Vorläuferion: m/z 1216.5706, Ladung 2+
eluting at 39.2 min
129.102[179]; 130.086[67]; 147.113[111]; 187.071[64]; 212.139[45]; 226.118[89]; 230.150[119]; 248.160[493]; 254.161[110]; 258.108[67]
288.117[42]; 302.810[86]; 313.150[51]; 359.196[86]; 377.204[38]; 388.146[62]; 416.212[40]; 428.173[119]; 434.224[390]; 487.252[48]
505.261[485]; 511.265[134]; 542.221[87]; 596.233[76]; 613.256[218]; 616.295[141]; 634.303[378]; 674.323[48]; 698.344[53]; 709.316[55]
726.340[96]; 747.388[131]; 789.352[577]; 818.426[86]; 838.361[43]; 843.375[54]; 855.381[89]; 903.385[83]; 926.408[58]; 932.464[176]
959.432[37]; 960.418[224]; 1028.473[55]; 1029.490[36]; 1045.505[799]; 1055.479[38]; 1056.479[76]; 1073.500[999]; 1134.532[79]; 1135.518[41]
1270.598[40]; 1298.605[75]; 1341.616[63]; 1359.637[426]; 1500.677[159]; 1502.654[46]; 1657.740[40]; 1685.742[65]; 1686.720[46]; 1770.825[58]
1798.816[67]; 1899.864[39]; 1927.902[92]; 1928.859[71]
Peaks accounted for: y1 +K at 147.113, y2 +T at 248.160, y3 +E at 377.204, y4 +G at 434.224, y5 +A at 505.261, y6 +E at 634.303, y7 +I at 747.388, y8 +A at 818.426, y9 +N at 932.464, y11 +SD at 1134.532, y13 +PQ at 1359.637, b2 +PR at 254.161, b5 +GAE at 511.265, b6 +Y at 674.323, b7 +D at 789.352, b8 +N at 903.385, b9 +G at 960.418, b10 +I at 1073.500, b12 +PQ at 1298.605, b14 +SD at 1500.677, b16 +NA at 1685.742, b16++ at 843.375, b17 +I at 1798.816, b18 +E at 1927.902, b20++ +AG at 1028.473, y1-H2O at 129.102, y1-NH3 at 130.086, y2-H2O at 230.150, y3-H2O at 359.196, y4-H2O at 416.212, y5-H2O at 487.252, y6-H2O at 616.295, y10-H2O at 1029.490, y13-H2O at 1341.616, b10-H2O at 1055.479, b10-NH3 at 1056.479, a10 at 1045.505, int GE at 187.071, int PQ at 226.118, int GAE at 258.108, int GET at 288.117, int PQS at 313.150, int SDNA at 388.146, int PQSDN at 542.221, int PQSDNA at 613.256
Candidate: PRGAEYDNGIPQSDNAIEAGETK, 0.99
Calculated mass: 2431.1252 Da | Backbone bonds with an ion: 17 of 22 | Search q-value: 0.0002 | Order not fixed by the main ion series: P1-R2, G3-E5, P11-Q12, S13-D14

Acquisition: Sample details: material: conidial surface peptides (trypsin shaving); medium: potato dextrose agar. The proteins had been digested by trypsin. Spectra from Q Exactive HF.